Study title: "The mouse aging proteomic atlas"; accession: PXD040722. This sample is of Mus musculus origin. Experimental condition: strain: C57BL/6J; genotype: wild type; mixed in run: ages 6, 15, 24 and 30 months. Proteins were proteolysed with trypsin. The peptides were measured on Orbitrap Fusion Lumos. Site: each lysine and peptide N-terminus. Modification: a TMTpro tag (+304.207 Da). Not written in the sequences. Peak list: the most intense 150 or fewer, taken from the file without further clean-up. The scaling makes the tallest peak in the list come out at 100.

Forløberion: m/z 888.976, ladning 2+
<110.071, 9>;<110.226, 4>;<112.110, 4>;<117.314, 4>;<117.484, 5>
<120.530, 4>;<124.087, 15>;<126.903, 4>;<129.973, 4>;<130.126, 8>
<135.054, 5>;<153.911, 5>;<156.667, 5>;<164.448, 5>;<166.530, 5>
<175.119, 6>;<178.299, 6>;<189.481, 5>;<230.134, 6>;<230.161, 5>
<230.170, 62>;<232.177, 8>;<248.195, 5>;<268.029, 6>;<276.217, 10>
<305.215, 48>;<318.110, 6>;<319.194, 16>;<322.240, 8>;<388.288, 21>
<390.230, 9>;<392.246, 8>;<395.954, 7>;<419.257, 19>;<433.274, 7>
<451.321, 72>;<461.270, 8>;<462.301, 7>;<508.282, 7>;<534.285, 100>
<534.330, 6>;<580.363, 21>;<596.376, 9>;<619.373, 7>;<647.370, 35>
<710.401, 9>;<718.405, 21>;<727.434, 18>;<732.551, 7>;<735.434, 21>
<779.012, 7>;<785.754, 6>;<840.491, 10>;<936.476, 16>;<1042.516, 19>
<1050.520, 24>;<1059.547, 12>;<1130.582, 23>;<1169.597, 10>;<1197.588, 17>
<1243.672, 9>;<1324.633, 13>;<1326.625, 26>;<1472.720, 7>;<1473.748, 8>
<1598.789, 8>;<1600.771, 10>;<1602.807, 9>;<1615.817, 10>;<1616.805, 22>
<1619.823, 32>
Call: NDIAW[Dioxidation]NFEK
Certainty: good
Modifications: dioxidation on W5
Chemical formula: C68[13C]14H123N15[15N]4O24
Calculated monoisotopic mass: 1775.9339 Da
Matched intensity: 51%
Bond coverage: 8 of 8
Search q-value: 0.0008
Protein: Glutathione peroxidase 1 (Gpx1, P11352)
Residues: 156-164
Peak labels: 305.22 = intact tag; 419.26 = b_1; 451.32 = y_1; 534.29 = b_2; 580.36 = y_2; 619.37 = a_3; 647.37 = b_3; 710.40 = y_3-NH3; 718.41 = b_4; 727.43 = y_3; 936.48 = b_5; 1042.52 = y_5-NH3; 1050.52 = b_6; 1059.55 = y_5; 1130.58 = y_6; 1169.60 = a_7; 1197.59 = b_7; 1243.67 = y_7; 1326.63 = b_8